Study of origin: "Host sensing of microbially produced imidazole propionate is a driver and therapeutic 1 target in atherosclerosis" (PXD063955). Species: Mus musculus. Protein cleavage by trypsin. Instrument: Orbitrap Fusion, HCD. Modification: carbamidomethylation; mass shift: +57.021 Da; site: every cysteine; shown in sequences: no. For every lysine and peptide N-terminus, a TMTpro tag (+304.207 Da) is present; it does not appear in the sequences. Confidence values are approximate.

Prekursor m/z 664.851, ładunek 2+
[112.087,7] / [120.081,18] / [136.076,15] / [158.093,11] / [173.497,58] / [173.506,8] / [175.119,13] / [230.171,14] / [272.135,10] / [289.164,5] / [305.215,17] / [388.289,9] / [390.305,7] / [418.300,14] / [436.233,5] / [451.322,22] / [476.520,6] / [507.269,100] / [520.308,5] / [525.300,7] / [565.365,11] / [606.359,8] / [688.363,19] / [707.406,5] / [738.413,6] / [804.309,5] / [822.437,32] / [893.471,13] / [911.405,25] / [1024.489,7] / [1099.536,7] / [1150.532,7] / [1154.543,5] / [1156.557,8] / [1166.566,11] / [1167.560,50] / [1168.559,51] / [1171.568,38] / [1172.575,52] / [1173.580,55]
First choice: LGMTDAFGGR (almost certain)
Chemical formula: C51[13C]7H94N14[15N]2O17S
Theoretical neutral mass: 1327.6879 Da
Intensity explained: 38%
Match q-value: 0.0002
Observed mass: 1327.687 Da
Residues the ladder does not order: G2-M3
Identified fragments: R-NH3 immonium 112.087; F immonium 120.081; y1-NH3 158.093; y1 175.119; y3-NH3 272.135; y3 289.164; tag ion 305.215; a1 390.305; b1 418.300; y4 436.233; y5 507.269; b3 606.359; b4 707.406; b5 822.437; b6 893.471; y9 911.405